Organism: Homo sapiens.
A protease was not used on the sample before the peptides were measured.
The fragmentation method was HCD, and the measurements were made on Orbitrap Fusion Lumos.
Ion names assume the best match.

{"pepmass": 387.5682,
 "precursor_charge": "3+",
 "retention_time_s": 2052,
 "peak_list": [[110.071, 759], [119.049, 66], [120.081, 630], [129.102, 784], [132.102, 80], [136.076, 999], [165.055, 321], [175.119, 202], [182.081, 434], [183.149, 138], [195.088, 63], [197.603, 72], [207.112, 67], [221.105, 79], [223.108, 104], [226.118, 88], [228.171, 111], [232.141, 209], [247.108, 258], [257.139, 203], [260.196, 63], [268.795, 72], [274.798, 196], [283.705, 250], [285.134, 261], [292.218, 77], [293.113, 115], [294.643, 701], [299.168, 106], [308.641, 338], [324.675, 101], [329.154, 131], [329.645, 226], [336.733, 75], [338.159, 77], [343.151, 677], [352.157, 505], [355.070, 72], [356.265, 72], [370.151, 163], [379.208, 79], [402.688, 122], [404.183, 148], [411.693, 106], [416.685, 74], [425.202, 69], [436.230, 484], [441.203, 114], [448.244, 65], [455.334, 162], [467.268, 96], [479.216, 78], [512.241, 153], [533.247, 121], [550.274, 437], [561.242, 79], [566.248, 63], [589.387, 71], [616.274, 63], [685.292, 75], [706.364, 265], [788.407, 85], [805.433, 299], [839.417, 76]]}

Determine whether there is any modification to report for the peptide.
No modifications to list.

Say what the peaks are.
* 175.119 = y1+
* 232.141 = y2+
* 379.208 = y3+
* 436.230 = y4+
* 550.274 = y5+
* 706.364 = y7+
* 805.433 = y8+
* 467.268 = y9++
* 228.171 = b2+
* 356.265 = b3+
* 455.334 = b4+
* 533.247 = y5-NH3+
* 788.407 = y8-NH3+
* 120.081 = imm F

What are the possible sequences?
KVKVGVNGFGR
Assignment confidence: 99%

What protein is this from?
Glyceraldehyde-3-phosphate dehydrogenase (GAPDH, P04406), residues 3 to 13.

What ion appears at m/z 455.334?
At m/z 455.334: b4+, corresponding to the first 4 residues (KVKV), charge 1+.